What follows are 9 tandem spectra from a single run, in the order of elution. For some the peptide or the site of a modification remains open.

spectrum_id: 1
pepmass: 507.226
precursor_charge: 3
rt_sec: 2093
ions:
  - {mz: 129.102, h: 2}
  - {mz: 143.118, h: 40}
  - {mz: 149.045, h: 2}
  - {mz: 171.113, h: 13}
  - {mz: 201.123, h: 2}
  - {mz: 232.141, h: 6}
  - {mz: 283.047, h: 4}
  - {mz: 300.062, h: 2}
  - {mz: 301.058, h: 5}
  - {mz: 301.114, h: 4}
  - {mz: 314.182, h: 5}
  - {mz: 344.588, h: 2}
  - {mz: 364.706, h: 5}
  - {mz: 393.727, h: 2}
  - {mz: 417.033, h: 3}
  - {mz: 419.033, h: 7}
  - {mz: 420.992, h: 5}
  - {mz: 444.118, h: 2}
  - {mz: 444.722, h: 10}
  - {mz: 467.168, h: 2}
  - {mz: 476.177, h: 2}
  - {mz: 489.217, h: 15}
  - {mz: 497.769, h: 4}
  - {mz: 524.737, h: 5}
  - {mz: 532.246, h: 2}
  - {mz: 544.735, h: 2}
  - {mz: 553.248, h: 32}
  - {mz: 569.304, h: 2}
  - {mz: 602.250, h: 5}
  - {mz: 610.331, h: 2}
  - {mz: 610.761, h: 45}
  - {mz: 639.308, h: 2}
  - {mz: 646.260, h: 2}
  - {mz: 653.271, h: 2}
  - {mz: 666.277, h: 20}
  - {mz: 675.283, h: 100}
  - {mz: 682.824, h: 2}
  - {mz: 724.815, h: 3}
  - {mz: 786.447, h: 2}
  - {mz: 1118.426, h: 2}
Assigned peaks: no assignments
Assignment: no confident match
Neutral mass: 1518.656 Da

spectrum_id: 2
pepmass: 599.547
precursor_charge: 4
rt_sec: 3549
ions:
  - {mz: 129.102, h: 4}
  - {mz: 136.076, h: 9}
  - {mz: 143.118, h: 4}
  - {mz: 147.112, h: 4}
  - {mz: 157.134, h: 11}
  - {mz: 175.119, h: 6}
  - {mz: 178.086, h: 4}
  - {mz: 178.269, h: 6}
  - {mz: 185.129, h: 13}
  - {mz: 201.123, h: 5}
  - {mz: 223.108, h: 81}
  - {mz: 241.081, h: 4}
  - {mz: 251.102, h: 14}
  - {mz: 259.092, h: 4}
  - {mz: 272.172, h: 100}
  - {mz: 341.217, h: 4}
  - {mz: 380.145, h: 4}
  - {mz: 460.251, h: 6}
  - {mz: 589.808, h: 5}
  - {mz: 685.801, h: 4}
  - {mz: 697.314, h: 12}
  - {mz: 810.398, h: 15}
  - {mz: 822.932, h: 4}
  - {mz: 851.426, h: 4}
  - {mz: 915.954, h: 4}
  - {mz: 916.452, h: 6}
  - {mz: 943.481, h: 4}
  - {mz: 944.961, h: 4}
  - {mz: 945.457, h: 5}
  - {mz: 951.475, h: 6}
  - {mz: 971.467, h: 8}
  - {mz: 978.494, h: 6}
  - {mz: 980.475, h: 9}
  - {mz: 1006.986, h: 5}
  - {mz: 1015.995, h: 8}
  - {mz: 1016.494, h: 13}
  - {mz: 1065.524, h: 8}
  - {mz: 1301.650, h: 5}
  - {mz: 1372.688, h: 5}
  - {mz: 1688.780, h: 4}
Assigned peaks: 147.112 is y_1, 460.251 is y_4, 251.102 is b_2, 380.145 is b_3, 129.102 is y_1-H2O, 223.108 is a_2, 136.076 is imm Y
Assignment: SYEEELAKDPRIAATMENAQK isolated at M+1 (prob. 0.90)
PTMs: none; Chemical formula: C101H164N28O37S; Monoisotopic mass: 2393.1533 Da; Protein match: Maltose/maltodextrin-binding periplasmic protein (malE, P0AEX9); Neutral mass: 2394.159 Da (M+1 peak)

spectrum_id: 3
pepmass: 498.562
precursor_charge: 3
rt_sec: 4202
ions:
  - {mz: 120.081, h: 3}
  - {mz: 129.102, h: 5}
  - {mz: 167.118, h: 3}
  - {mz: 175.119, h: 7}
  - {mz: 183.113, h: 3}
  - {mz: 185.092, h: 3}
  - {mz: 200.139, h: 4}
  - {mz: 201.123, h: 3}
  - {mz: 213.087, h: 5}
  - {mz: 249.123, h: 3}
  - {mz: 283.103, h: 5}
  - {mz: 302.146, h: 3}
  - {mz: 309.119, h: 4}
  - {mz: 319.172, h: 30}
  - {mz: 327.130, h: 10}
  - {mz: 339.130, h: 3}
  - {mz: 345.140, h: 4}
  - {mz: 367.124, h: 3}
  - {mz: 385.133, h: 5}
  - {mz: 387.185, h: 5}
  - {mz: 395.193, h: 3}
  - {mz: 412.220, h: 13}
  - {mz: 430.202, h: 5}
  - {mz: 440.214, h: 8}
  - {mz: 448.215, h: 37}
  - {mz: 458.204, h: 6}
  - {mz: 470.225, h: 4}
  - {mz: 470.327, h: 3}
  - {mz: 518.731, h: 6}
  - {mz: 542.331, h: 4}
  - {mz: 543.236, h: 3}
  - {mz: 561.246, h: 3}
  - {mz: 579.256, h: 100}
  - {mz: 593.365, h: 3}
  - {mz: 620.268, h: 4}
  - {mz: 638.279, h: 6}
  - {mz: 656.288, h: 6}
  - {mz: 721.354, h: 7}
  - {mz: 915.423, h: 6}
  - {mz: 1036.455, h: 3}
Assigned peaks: 175.119 is y_1, 319.172 is y_3, 448.215 is y_4, 579.256 is y_5, 1036.455 is y_9, 518.731 is y_9++, 345.140 is b_3, 656.288 is b_6, 915.423 is b_8, 302.146 is y_3-NH3, 430.202 is y_4-H2O, 561.246 is y_5-H2O, 213.087 is b_2-H2O, 327.130 is b_3-H2O, 440.214 is b_4-H2O, 638.279 is b_6-H2O, 458.204 is int(E[-18.0106]SMK)
Assignment: ETNIE[-18.0106]SMKMEGSR (prob. 0.45); else ETNIES[-18.0106]MKMEGSR (prob. 0.35)
Localization is not certain.
Neutral mass: 1492.664 Da

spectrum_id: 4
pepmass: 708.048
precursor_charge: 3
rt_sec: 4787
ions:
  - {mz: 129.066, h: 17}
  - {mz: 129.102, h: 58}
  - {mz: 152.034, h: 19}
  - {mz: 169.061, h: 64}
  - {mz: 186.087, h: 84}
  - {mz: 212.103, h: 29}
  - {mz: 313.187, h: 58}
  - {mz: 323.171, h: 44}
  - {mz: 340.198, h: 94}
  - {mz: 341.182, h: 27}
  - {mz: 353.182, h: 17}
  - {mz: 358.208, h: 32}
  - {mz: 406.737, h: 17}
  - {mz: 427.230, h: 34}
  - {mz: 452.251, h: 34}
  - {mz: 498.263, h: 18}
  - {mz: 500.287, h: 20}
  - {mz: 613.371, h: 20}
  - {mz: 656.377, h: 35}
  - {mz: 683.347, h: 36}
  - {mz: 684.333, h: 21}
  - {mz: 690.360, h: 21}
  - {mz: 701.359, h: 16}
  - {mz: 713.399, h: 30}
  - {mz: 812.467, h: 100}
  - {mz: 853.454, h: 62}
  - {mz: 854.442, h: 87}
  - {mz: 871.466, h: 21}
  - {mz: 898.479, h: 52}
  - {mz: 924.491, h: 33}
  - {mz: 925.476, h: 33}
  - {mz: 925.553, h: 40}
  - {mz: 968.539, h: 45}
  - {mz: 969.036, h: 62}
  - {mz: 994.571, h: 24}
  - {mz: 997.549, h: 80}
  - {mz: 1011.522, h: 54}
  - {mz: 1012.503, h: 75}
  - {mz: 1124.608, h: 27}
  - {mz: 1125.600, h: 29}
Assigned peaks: no assignments
Assignment: no confident match
Neutral mass: 2121.122 Da

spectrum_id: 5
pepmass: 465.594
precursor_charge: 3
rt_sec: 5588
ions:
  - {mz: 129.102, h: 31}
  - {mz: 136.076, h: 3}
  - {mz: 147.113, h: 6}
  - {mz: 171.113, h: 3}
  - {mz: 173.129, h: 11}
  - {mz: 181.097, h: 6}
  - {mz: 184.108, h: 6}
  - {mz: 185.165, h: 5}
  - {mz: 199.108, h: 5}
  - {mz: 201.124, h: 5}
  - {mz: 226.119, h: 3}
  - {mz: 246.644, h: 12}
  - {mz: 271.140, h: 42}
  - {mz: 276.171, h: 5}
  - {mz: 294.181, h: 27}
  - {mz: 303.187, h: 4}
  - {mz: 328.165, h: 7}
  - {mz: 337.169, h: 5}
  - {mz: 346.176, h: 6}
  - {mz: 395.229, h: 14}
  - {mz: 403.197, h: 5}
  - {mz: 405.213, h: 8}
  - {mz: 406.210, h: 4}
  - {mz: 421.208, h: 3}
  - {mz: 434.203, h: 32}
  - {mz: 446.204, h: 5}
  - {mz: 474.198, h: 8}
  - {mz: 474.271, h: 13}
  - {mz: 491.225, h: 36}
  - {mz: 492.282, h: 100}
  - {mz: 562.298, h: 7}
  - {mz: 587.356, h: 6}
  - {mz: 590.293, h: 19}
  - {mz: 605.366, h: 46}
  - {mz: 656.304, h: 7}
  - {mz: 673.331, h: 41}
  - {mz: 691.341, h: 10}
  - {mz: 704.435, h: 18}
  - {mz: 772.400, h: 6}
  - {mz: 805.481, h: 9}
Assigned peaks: 147.113 is y_1, 294.181 is y_2, 395.229 is y_3, 492.282 is y_4, 246.644 is y_4++, 605.366 is y_5, 303.187 is y_5++, 704.435 is y_6, 805.481 is y_7, 271.140 is b_2, 434.203 is b_3, 491.225 is b_4, 590.293 is b_5, 691.341 is b_6, 276.171 is y_2-H2O, 474.271 is y_4-H2O, 587.356 is y_5-H2O, 474.198 is b_4-NH3, 673.331 is b_6-H2O, 772.400 is b_7-H2O, 129.102 is a_1, 406.210 is a_3, 562.298 is a_5, 171.113 is int(PT-CO), 173.129 is int(VT-CO), 181.097 is int(PT-H2O), 199.108 is int(PT), 201.124 is int(VT), 328.165 is int(PTF-H2O), 346.176 is int(PTF), 421.208 is int(YGVT), 136.076 is imm Y
Assignment: [+57.0215]-VNYGVTVLPTFK (prob. 0.75)
Neutral mass: 1393.760 Da

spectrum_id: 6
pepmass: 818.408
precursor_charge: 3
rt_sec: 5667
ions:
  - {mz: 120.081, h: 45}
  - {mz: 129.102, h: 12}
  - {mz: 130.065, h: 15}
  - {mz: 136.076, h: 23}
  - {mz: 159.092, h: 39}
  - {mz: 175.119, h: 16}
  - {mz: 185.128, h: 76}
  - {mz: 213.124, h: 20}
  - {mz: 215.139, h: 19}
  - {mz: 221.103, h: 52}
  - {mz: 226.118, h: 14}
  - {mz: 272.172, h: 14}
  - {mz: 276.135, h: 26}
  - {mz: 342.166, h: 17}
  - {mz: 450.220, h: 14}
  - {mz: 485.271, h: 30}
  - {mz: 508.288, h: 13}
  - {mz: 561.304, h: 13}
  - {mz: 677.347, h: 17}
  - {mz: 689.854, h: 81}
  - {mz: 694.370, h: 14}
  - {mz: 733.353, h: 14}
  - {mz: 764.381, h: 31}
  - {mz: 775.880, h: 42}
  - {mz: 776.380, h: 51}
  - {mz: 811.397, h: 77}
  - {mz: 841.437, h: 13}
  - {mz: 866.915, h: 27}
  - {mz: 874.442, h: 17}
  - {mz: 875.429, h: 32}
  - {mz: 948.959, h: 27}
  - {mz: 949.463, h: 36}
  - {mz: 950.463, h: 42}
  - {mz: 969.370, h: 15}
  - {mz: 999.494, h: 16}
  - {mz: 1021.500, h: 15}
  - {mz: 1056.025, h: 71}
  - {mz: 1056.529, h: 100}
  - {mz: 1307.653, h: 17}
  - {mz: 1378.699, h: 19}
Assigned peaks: 175.119 is y_1, 508.288 is y_4, 694.370 is y_5, 841.437 is y_6, 999.494 is y_8, 1307.653 is b_12, 677.347 is y_5-NH3, 120.081 is imm F, 136.076 is imm Y, 159.092 is imm W
Assignment: AQKGEIMPNIPQM[+15.9949]SAFWYAVR (prob. 0.45); else AQKGEIM[+15.9949]PNIPQMSAFWYAVR (prob. 0.30)
Localization is not certain.
Neutral mass: 2452.202 Da

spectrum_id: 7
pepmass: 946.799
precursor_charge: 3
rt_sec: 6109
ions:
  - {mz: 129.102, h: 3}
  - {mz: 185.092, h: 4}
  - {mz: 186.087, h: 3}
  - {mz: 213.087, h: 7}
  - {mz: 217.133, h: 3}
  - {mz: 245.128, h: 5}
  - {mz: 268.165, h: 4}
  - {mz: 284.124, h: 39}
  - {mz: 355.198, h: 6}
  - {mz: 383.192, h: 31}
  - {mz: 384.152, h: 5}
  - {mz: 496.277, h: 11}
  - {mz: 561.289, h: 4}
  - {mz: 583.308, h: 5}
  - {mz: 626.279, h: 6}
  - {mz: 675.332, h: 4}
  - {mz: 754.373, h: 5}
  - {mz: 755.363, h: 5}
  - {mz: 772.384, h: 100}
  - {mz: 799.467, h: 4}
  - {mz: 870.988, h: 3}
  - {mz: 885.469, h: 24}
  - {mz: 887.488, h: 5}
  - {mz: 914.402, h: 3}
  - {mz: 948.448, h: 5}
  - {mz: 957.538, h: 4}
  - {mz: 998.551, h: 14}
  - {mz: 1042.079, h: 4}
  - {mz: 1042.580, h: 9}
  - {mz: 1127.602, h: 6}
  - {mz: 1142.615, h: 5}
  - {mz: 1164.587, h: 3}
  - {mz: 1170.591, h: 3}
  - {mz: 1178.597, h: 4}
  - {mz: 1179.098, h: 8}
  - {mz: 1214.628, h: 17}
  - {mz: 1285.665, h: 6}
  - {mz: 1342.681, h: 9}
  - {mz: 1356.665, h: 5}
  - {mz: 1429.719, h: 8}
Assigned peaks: 561.289 is y_5, 675.332 is y_6, 772.384 is y_7, 885.469 is y_8, 998.551 is y_9, 1127.602 is y_10, 1214.628 is y_11, 1285.665 is y_12, 1342.681 is y_13, 1429.719 is y_14, 213.087 is b_2, 284.124 is b_3, 383.192 is b_4, 496.277 is b_5, 583.308 is b_6, 129.102 is y_1-H2O, 754.373 is y_7-H2O, 755.363 is y_7-NH3, 185.092 is a_2, 355.198 is a_4, 268.165 is int(PAV), 384.152 is int(AQD[-18.0106]S), 626.279 is int(PNGDLE)
Assignment: DPAVISKSPSMAQD[-18.0106]SGASELLPNGDLEK (prob. 0.25); else DPAVISKS[-18.0106]PSMAQDSGASELLPNGDLEK (prob. 0.25); else DPAVISKSPS[-18.0106]MAQDSGASELLPNGDLEK (prob. 0.25)
Localization is not certain.
Neutral mass: 2837.375 Da

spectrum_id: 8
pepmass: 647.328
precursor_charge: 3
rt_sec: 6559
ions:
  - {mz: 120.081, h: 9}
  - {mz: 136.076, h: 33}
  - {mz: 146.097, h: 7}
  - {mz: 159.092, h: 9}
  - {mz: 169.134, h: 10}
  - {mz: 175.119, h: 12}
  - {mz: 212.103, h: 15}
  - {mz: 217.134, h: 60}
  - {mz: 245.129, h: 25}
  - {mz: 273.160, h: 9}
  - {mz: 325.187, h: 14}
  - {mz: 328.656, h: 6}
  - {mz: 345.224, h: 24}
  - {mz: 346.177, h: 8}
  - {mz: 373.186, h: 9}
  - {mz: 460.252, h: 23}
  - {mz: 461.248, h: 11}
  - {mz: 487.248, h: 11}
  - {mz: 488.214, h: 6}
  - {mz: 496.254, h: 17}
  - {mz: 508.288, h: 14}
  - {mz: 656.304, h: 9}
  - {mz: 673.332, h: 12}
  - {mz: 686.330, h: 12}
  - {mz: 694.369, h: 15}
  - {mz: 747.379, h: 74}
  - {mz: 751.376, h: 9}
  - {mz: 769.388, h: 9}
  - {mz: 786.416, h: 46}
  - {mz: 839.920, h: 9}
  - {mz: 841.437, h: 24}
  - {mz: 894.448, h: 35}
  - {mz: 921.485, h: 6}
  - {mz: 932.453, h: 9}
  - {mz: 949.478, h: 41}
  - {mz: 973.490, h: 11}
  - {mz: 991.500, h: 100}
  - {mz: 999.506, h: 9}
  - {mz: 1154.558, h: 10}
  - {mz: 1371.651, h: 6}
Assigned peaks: 175.119 is y_1, 345.224 is y_3, 508.288 is y_4, 694.369 is y_5, 841.437 is y_6, 999.506 is y_8, 1371.651 is y_11, 686.330 is y_11++, 245.129 is b_2, 325.187 is int(PNI), 120.081 is imm F, 136.076 is imm Y, 159.092 is imm W
Assignment: IMPNIPQM[+15.9949]SAFWYAVR (prob. 0.90)
PTMs: oxidation on M8; Chemical formula: C90H134N22O22S2; Monoisotopic mass: 1938.9484 Da; Protein match: Maltose/maltodextrin-binding periplasmic protein (malE, P0AEX9); Neutral mass: 1938.962 Da

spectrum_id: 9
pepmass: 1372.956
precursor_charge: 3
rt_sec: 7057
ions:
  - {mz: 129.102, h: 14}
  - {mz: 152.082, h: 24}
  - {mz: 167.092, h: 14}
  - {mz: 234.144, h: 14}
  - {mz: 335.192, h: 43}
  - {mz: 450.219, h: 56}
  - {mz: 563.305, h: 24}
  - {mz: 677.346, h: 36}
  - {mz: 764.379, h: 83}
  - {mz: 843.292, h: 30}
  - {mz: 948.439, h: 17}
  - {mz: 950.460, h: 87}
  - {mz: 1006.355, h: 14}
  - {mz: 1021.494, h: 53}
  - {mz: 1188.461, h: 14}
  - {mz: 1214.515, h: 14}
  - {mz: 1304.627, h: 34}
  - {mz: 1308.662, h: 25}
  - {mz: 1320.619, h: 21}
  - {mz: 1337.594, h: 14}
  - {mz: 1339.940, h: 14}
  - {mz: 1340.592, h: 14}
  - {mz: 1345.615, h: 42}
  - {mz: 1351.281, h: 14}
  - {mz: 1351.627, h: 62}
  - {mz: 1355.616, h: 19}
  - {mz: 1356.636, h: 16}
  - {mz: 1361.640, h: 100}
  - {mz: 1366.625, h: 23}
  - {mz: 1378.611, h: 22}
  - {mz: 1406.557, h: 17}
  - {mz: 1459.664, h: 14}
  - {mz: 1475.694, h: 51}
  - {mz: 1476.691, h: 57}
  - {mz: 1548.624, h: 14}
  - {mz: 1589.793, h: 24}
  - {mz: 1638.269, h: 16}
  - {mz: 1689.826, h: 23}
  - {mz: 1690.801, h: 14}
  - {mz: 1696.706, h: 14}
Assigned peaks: 234.144 is y_2, 335.192 is y_3, 450.219 is y_4, 563.305 is y_5, 677.346 is y_6, 764.379 is y_7, 950.460 is y_8, 1021.494 is y_9, 1304.627 is y_11, 1361.640 is y_12, 1475.694 is y_13, 1689.826 is y_15, 1214.515 is b_22++, 1378.611 is b_25++, 129.102 is y_1-H2O, 1476.691 is y_13 isotope
Assignment: HM[+15.9949]NADTDYSIAEAAFNK[+43.0058]GETAMTINGPWAWSNIDTSK (prob. 0.30)
Neutral mass: 4115.846 Da

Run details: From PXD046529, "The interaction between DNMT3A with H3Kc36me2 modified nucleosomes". Taxonomy: Homo sapiens. Experimental condition: material: recombinant DNMT3A1 (1-427) in complex with H3Kc36me2 nucleosomes; treatment: EDC/sulfo-NHS cross-linking; extract: gel bands above DNMT3A1 1-427, tryptic digest. The proteins underwent trypsin digestion. Acquired on Orbitrap Fusion Lumos.